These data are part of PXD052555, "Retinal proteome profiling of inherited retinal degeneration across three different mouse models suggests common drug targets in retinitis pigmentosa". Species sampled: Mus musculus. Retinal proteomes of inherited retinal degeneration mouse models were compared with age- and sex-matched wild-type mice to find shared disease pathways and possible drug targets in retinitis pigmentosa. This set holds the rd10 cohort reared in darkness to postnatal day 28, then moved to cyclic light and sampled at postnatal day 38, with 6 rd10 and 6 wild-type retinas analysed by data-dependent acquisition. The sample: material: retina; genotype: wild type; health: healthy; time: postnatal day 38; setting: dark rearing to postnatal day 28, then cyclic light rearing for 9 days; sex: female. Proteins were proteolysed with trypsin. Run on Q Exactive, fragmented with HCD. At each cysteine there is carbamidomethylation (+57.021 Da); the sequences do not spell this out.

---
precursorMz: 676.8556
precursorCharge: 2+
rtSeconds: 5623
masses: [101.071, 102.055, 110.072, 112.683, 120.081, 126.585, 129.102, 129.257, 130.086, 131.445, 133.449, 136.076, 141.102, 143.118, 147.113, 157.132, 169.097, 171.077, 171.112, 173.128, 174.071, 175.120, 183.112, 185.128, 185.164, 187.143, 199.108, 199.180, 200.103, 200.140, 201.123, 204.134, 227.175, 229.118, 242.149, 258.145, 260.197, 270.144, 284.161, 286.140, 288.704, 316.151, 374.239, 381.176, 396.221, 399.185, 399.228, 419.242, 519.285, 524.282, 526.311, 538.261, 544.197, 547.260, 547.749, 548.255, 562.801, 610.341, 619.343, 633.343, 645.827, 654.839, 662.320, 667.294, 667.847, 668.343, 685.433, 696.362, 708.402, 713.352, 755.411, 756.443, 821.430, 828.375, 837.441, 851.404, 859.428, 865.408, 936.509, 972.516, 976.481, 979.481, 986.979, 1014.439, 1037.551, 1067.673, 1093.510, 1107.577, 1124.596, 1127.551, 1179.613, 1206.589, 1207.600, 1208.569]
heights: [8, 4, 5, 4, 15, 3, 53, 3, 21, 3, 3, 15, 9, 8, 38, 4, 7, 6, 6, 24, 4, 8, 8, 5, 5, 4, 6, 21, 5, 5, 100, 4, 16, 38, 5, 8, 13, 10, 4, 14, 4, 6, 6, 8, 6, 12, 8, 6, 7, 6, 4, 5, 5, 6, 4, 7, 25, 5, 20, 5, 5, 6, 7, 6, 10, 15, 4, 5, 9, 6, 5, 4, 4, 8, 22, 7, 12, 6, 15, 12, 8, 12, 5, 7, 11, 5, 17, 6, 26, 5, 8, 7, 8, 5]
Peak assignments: 147.113 -> y1 +K | 260.197 -> y2 +L | 374.239 -> y3 +N | 837.441 -> y7 | 936.509 -> y8 +V | 1037.551 -> y9 +T | 519.285 -> y9++ | 1124.596 -> y10 +S | 562.801 -> y10++ | 619.343 -> y11++ +L | 229.118 -> b2 +DL | 316.151 -> b3 +S | 667.294 -> b6 +TVE(+21.98) | 851.404 -> b8 +AL | 979.481 -> b9 +Q | 1093.510 -> b10 +N | 1206.589 -> b11 +L | 129.102 -> y1-H2O | 130.086 -> y1-NH3 | 1107.577 -> y10-NH3 | 610.341 -> y11-H2O++ | 399.185 -> b4-H2O | 201.123 -> a2 | 667.847 -> prec-H2O++ | 668.343 -> prec-NH3++ | 157.132 -> int. AL-CO | 185.128 -> int. AL | 242.149 -> int. LQ | 101.071 -> imm. Q | 1207.600 -> b11 iso1
Ranking:
1. DLSTVEALQNLK and a sodium ion in place of a proton (+21.982 Da), position not fixed by the fragments, probability 0.90
Protein match: Acidic leucine-rich nuclear phosphoprotein 32 family member E (Anp32e, P97822)
Location: 102-113
Protein's organism: Mus musculus